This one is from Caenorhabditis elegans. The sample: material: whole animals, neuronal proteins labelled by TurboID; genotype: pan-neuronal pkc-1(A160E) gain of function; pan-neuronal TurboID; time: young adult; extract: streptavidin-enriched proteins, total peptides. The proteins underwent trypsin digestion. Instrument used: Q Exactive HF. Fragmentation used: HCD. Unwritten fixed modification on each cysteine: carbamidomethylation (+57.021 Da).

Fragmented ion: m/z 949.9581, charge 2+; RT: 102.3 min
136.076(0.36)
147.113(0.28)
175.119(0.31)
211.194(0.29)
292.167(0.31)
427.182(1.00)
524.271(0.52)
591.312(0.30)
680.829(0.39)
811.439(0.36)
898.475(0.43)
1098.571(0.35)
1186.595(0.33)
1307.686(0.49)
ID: (pyro)-QLSDLSSSAESHADTVIR
Estimated confidence: 90%
Chemical formula: C78H127N23O32
Explained intensity: 37%
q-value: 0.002
Protein: AO13 ankyrin (unc-44, Q17343)
Position in protein: 6526-6543
Order not fixed by the main ion series: Q1-D4, L5-E10, H12-I17
Peaks accounted for: 175.119: y1, 427.182: b4, 811.439: y7, 898.475: y8